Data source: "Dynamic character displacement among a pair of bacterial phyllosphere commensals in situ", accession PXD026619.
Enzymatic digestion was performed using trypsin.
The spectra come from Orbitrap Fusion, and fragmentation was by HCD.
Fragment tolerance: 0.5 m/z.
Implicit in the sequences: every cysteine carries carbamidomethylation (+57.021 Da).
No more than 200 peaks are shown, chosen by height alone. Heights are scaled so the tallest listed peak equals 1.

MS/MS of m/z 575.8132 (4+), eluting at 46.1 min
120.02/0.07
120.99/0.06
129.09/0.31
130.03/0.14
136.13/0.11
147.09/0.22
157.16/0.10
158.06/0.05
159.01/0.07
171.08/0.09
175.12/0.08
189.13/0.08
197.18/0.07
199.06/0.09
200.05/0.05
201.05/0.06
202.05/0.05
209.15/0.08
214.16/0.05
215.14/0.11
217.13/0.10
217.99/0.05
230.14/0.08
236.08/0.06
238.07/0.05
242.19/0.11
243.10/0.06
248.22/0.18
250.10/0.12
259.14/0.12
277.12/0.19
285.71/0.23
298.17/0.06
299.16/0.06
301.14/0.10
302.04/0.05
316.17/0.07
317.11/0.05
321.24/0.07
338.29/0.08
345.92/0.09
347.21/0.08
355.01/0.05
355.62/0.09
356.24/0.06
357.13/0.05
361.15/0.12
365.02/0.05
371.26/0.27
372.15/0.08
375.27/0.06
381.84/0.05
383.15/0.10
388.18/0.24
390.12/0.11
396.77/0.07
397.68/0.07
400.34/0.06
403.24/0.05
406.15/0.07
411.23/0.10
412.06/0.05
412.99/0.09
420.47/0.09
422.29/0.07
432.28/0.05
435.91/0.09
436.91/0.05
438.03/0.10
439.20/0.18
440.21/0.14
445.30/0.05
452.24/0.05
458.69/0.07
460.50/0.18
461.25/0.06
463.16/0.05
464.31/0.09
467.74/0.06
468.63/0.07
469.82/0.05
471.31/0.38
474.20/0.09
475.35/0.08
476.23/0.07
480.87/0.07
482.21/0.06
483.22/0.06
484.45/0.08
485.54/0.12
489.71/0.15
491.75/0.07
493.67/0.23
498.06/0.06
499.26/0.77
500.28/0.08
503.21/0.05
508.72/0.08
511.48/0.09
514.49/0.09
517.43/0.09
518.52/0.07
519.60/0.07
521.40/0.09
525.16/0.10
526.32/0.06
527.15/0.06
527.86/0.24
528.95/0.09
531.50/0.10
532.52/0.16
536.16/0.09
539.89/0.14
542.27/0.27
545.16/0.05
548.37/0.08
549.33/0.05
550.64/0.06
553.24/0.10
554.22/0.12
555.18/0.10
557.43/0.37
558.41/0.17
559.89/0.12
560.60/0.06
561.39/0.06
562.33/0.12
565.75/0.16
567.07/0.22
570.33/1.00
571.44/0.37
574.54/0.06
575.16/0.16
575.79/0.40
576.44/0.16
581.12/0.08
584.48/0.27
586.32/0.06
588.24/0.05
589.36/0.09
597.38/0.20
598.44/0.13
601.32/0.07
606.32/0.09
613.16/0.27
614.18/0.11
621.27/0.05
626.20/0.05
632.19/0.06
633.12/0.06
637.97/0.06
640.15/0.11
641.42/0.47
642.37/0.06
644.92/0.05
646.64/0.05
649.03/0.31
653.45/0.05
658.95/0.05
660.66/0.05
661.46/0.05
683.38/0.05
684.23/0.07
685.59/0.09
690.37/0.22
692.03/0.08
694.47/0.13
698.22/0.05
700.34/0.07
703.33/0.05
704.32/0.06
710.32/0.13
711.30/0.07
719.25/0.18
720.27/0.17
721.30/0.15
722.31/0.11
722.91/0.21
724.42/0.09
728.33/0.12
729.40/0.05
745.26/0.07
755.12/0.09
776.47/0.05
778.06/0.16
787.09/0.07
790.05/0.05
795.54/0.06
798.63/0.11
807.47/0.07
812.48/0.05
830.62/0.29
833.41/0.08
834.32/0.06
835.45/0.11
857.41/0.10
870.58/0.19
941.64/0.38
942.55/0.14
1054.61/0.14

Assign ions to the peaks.
m/z 129.09: a1 or y1-H2O
m/z 147.09: y1
m/z 248.22: y2
m/z 285.71: b5^2+
m/z 371.26: b3
m/z 372.15: b3 iso1
m/z 471.31: y9^2+ or a4
m/z 499.26: b4
m/z 500.28: b4 iso1
m/z 527.86: y10^2+
m/z 557.43: y5
m/z 558.41: y5 iso1
m/z 570.33: b5
m/z 571.44: b5 iso1
m/z 584.48: y11^2+
m/z 641.42: b6
m/z 642.37: b6 iso1
m/z 649.03: y12^2+
m/z 685.59: y6
m/z 728.33: b7
m/z 729.40: b7 iso1
m/z 795.54: y7-H2O
m/z 830.62: y15^2+
m/z 857.41: b8
m/z 870.58: y8
m/z 941.64: y9
m/z 942.55: y9 iso1
m/z 1054.61: y10

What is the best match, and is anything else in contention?
RVDQAASEM[+15.9949]ELIAGQKPVITK
Match confidence: secure
Competing matches: none found

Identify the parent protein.
Large ribosomal subunit protein uL5 (rplE, A0A147HZW6, Sphingomonas sanguinis), residues 53 to 73.

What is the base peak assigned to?
The peak at m/z 570.33 comes from b5, that is, the first 5 residues (RVDQA), charge 1+.

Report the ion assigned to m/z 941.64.
For m/z 941.64, the assignment is y9: the last 9 residues (AGQKPVITK), charge 1+.